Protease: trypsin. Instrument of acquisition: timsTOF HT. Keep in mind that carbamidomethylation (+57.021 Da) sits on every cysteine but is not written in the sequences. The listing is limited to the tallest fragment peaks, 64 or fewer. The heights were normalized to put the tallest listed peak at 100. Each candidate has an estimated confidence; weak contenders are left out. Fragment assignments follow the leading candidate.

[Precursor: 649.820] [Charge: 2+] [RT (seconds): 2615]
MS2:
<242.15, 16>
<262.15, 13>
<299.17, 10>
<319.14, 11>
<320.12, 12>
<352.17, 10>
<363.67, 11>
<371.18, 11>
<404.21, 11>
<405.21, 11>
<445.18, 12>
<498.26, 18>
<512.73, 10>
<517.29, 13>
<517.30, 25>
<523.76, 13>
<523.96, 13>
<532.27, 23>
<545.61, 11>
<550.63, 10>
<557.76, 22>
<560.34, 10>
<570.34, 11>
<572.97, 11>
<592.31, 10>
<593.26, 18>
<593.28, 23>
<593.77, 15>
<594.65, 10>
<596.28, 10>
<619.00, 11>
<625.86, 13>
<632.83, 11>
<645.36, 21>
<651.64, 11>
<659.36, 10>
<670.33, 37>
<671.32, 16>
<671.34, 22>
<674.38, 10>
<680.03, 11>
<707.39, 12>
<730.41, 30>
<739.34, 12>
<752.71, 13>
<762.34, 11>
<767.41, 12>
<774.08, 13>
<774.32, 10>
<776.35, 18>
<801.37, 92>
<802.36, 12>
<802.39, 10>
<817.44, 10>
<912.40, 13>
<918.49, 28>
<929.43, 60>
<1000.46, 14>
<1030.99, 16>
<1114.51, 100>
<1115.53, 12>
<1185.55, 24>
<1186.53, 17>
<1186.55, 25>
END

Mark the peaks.
262.15 (y2+), 670.33 (y5+), 801.37 (y6+), 929.43 (y7+), 1000.46 (y8+), 1114.51 (y10+), 557.76 (y10++), 1185.55 (y11+), 593.28 (y11++), 242.15 (b3+), 299.17 (b4+), 498.26 (b6+), 912.40 (y7-NH3+), 1186.55 (y11+ isotope)

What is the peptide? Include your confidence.
IAGGAQMFNFSR
Estimated confidence: 99%

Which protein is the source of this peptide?
Probable chemoreceptor glutamine deamidase CheD (cheD, A0ABY6HMF4), residues 101 to 112.